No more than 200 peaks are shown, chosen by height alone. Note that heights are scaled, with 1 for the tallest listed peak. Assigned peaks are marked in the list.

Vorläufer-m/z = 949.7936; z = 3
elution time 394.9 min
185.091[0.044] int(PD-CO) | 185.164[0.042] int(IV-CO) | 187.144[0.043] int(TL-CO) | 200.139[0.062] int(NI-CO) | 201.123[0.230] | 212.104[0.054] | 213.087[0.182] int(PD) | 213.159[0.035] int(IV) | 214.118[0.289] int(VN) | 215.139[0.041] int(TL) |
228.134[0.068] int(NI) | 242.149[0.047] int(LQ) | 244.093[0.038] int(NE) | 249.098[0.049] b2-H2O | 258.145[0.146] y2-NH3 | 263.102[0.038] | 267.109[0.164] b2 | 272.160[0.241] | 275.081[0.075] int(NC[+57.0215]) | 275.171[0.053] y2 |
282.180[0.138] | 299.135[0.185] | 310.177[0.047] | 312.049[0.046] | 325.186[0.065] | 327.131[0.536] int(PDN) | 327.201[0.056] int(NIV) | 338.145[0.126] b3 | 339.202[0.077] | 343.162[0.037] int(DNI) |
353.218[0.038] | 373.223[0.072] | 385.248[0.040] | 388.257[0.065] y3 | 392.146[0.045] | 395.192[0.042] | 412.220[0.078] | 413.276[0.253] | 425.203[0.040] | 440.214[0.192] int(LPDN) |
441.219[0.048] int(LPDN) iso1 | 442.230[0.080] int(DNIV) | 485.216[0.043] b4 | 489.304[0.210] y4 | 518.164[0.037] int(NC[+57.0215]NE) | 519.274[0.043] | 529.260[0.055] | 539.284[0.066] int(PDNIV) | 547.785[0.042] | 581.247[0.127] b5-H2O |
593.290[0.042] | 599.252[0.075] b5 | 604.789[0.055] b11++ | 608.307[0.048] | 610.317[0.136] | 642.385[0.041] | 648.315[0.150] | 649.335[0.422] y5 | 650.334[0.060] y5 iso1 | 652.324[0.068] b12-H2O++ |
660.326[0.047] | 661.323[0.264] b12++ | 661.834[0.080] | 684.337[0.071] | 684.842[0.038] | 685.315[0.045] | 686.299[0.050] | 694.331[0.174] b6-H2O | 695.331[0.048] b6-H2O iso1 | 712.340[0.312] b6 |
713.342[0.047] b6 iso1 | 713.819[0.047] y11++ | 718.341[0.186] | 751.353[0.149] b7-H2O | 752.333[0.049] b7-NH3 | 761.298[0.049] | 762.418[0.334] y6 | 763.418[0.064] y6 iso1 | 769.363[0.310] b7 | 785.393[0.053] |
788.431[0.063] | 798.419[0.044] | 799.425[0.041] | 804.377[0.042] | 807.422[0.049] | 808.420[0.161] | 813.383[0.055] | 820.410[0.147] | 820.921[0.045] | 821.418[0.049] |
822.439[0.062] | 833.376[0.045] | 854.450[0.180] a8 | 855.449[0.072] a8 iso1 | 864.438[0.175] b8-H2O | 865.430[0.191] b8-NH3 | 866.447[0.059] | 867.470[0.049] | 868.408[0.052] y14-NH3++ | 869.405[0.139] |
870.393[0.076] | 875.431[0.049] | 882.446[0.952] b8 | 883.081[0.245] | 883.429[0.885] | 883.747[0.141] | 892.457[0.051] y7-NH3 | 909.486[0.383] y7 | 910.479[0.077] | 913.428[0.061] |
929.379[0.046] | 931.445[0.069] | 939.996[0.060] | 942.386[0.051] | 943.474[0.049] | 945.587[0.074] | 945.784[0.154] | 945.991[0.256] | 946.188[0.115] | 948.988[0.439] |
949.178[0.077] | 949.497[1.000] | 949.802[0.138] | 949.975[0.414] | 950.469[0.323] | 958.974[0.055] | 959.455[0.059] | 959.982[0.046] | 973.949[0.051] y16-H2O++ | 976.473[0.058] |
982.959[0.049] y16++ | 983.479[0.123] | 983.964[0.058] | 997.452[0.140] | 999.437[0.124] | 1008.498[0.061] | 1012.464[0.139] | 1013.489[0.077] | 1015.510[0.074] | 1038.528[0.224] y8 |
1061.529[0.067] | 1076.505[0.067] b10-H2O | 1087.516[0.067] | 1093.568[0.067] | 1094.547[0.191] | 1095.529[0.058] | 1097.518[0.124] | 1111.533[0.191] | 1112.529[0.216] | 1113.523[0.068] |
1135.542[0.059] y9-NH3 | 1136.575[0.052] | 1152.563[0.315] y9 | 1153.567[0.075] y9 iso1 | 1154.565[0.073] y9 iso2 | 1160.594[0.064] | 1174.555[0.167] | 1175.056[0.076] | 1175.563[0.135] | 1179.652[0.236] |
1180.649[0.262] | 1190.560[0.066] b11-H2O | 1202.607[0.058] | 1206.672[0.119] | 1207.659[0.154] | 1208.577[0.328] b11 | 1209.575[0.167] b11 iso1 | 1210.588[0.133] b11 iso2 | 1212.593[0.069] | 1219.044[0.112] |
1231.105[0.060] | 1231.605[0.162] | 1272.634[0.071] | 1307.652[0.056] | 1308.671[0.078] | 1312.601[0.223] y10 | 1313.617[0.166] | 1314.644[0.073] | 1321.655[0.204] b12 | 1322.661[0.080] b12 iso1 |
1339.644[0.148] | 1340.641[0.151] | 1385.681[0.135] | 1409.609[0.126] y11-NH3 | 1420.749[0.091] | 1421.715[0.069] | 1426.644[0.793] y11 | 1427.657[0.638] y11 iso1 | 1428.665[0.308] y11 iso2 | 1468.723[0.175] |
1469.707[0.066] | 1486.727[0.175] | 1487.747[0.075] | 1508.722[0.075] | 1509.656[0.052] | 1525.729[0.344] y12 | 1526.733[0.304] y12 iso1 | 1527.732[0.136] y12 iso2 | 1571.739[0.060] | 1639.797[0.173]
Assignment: EHAFNIGLPDNIVNC[+57.0215]NEFLC[+57.0215]TLQK at M+1, probability 0.90
Share of listed intensity explained: 46% | Source protein: Zinc finger protein 277 (ZNF277, Q9NRM2) | Location: 196-219 | Species: Homo sapiens | Measured neutral mass: 2846.359 Da (M+1 peak)

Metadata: The sample was taken from Homo sapiens. Peptides were generated by digestion with trypsin. The method of fragmentation was HCD.